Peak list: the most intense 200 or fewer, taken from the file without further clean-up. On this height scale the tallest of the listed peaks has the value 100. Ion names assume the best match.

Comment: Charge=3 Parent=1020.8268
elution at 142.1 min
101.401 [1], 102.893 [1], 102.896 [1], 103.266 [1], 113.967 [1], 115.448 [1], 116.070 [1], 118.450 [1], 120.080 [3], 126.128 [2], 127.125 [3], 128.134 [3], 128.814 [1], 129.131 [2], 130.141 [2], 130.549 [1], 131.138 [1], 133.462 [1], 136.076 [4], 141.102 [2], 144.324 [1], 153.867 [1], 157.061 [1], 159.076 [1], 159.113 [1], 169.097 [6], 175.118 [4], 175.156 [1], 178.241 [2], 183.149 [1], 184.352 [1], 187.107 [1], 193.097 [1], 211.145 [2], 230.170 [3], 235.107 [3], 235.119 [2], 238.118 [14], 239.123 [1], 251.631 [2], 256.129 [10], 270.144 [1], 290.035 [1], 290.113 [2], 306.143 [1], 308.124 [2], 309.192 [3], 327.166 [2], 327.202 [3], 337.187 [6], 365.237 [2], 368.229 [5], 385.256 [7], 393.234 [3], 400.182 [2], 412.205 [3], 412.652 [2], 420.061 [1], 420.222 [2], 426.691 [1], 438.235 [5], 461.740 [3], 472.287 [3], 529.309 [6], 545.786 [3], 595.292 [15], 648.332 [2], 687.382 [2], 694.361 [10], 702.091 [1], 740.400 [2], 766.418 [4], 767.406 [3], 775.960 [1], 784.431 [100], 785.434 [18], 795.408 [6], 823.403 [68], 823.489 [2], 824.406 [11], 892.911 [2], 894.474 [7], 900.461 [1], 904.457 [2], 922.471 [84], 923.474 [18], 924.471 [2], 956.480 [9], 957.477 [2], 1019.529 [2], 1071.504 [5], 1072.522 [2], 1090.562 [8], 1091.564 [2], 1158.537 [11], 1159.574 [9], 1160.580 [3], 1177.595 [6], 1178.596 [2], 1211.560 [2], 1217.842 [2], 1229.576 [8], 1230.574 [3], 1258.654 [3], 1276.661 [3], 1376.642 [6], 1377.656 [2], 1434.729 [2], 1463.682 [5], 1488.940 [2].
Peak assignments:
y_1: 175.118
y_3: 385.256
y_4: 472.287
y_5: 529.309
y_7: 687.382
y_8: 784.431
y_10: 956.480
y_11: 1071.504
y_12: 1158.537
y_13: 1229.576
y_14: 1376.642
y_15: 1463.682
y_18++: 892.911
b_1: 393.234
b_3: 595.292
b_4: 694.361
b_5: 823.403
b_6: 922.471
b_8: 1090.562
b_9: 1177.595
b_10: 1276.661
b_12: 1434.729
y_3-NH3: 368.229
y_8-H2O: 766.418
y_8-NH3: 767.406
y_13-H2O: 1211.560
b_6-H2O: 904.457
b_9-H2O: 1159.574
b_10-H2O: 1258.654
a_1: 365.237
a_5: 795.408
a_6: 894.474
internal PA-CO: 141.102
internal AS: 159.076
internal SV-CO: 159.113
internal PA: 169.097
internal PL-CO: 183.149
internal SV: 187.107
internal PL: 211.145
internal SF: 235.107
internal PAS-H2O: 238.118
internal PAS: 256.129
internal GYS-H2O: 290.113
internal SFA: 306.143
internal GYS: 308.124
internal PGTGS: 400.182
immonium F: 120.080
immonium Y: 136.076
intact tag: 230.170
tag reporter: 126.128
tag reporter: 127.125
tag reporter: 128.134
tag reporter: 129.131
tag reporter: 130.141
tag reporter: 131.138
internal PAS-H2O 13C: 239.123
y_8 13C: 785.434
b_5 13C: 824.406
b_6 13C: 923.474
b_6 13C2: 924.471
y_10 13C: 957.477
b_8 13C: 1091.564
b_9-H2O 13C: 1160.580
b_9 13C: 1178.596
y_13 13C: 1230.574
y_14 13C: 1377.656
Suggested sequence: [+229.1629]-YSDVEVPASVTGYSFASDGDPGTGSPLR (prob. 0.99)
Modified residues: a TMT 6/10/11-plex tag on the N-terminus
Monoisotopic mass: 3059.4563 Da
Share of listed intensity explained: 88%
From protein: Class II aldolase/adducin N-terminal domain-containing protein (ADD1, A0ABI7ZVS1)
Location: 407-434
Neutral mass: 3059.459 Da

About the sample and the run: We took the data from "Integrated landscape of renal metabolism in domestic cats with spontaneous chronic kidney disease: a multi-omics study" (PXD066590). The sample was prepared from Felis catus. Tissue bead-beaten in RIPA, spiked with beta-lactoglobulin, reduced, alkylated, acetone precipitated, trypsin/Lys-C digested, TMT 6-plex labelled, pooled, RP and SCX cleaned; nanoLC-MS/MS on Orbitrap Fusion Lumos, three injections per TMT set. Sample conditions: material: kidney cortex. Cleaved with trypsin. Measurements were performed with Orbitrap Fusion Lumos as the instrument.